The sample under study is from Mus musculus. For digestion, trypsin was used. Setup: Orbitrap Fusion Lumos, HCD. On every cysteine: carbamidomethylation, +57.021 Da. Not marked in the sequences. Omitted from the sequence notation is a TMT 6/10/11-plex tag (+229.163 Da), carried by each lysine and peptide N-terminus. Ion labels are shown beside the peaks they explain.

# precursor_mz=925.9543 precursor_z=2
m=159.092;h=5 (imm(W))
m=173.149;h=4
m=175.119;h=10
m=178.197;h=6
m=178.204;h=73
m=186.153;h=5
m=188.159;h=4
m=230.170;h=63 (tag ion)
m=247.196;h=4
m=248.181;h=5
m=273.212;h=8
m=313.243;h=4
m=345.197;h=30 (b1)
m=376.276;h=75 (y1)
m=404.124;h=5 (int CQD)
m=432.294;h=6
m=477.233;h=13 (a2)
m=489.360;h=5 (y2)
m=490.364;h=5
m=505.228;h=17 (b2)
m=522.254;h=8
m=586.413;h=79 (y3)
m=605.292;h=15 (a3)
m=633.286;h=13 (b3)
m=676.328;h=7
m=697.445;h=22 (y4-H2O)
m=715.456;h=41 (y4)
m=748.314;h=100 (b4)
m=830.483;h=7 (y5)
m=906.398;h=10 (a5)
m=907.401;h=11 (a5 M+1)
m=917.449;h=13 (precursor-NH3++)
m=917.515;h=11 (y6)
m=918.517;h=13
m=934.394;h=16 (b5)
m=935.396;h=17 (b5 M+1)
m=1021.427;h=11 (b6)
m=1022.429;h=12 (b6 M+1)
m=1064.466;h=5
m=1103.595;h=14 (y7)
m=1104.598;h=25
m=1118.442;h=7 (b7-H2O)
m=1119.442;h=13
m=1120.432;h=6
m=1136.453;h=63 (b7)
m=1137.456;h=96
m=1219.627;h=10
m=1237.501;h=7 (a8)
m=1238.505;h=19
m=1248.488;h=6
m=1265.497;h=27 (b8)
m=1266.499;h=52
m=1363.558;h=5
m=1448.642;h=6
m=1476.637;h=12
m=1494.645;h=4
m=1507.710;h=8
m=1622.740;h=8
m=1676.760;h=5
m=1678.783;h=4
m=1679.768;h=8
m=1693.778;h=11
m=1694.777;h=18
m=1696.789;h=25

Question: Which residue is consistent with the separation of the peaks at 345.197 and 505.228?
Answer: The spacing of 160.031 matches cysteine (C) with carbamidomethylation, whose residue mass is 160.031.

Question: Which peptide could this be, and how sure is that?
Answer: DCQDWSDEPIK
Confidence: 99%